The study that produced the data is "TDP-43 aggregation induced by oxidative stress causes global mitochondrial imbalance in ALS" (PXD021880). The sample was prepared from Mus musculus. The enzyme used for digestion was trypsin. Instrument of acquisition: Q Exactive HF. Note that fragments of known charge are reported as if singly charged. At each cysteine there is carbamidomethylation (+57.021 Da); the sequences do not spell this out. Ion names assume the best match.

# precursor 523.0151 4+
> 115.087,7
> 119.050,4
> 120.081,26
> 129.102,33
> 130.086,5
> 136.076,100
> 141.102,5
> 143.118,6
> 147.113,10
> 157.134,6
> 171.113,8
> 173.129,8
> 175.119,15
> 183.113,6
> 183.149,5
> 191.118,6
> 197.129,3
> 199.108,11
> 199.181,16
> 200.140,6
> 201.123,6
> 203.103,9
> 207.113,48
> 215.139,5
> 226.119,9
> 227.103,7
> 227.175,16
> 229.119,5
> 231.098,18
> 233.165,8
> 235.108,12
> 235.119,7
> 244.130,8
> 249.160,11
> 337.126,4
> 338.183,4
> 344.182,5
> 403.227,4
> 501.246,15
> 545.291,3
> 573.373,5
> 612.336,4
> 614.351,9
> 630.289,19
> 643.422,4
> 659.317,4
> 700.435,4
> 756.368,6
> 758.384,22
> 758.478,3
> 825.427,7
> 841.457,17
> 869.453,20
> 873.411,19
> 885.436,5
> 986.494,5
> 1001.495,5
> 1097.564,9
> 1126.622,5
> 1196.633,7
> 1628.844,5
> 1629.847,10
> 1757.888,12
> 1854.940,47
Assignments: y1 175.119, y2 338.183, y3 501.246, y4 630.289, y5 758.384, y6 873.411, y7 986.494, y9 1196.633, y12 1628.844, y13 1757.888, y14 1854.940, b2 235.108, a2 207.113, internal PE-CO 199.108, internal LI-CO 199.181, internal ID-CO 201.123, internal PE 227.103, internal LI 227.175, internal ID 229.119, internal DK 244.130, internal PEFRE 659.317, internal PEFREP 756.368, imm(F) 120.081, imm(Y) 136.076
Peptide candidates:
1. YAPEFREPLIDKEYYR (prob. 99%)
Mods: none; Monoisotopic mass: 2088.0316 Da; Mass error: -0.2 ppm; Backbone bonds with an ion: 11 of 15; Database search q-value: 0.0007; From protein: Small ribosomal subunit protein uS7m (Mrps7, Q80X85); Organism: Mus musculus